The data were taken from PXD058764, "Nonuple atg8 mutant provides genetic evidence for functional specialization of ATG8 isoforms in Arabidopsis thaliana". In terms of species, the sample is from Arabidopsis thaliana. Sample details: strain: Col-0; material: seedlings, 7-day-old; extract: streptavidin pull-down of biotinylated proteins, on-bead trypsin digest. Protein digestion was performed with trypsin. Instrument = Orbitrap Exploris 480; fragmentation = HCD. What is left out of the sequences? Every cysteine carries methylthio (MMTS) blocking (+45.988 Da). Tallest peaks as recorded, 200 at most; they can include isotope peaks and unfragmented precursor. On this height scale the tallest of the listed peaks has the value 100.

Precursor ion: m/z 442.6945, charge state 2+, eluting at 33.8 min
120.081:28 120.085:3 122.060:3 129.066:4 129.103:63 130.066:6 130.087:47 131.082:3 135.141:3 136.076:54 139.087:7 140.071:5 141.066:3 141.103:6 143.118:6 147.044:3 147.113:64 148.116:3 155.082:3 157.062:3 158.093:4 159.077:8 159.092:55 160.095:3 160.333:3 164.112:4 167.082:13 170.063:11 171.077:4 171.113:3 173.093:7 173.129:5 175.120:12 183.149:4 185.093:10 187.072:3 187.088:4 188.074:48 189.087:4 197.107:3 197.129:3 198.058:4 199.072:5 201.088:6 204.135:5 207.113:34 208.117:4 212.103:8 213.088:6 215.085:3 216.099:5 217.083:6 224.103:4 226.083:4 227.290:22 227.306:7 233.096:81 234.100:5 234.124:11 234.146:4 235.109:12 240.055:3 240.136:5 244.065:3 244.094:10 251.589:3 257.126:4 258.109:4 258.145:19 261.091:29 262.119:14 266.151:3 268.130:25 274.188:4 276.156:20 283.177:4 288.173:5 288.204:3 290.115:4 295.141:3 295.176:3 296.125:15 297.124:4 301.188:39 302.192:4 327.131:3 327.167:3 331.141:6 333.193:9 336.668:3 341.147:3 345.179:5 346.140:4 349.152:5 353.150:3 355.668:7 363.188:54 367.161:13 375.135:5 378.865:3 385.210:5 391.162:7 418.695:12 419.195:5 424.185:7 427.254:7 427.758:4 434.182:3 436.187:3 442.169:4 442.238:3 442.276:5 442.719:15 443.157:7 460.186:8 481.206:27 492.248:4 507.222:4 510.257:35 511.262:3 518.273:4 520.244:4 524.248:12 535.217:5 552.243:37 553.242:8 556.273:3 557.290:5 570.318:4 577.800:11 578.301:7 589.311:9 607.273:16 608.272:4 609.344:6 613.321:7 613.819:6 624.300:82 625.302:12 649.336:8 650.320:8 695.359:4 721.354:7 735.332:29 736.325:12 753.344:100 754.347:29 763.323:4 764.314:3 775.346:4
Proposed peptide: MENFSEK (99%)
Mods: none
Molecular formula: C37H57N9O14S
Calculated monoisotopic mass: 883.3746 Da
Precursor error: -0.1 ppm
Matched intensity: 50%
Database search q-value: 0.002
Precursor neutral mass: 883.374 Da
Peak labels: [(120.081, "immonium F"), (129.103, "y1-H2O"), (130.087, "y1-NH3"), (147.113, "y1"), (148.116, "y1 iso1"), (189.087, "int SE-CO"), (199.072, "int SE-H2O"), (207.113, "int FS-CO"), (208.117, "int FS-CO iso1"), (216.099, "int EN-CO"), (217.083, "int SE"), (226.083, "int EN-H2O"), (233.096, "a2"), (234.100, "a2 iso1"), (234.124, "int NF-CO"), (235.109, "int FS"), (244.094, "int EN"), (258.145, "y2-H2O"), (261.091, "b2"), (262.119, "int NF"), (276.156, "y2"), (331.141, "int NFS-H2O"), (345.179, "y3-H2O"), (349.152, "int NFS"), (363.188, "y3"), (375.135, "b3"), (391.162, "int ENF"), (434.182, "precursor-NH3++"), (492.248, "y4-H2O"), (510.257, "y4"), (511.262, "y4 iso1"), (607.273, "y5-NH3"), (608.272, "y5-NH3 iso1"), (624.300, "y5"), (625.302, "y5 iso1"), (735.332, "y6-H2O"), (753.344, "y6"), (754.347, "y6 iso1")]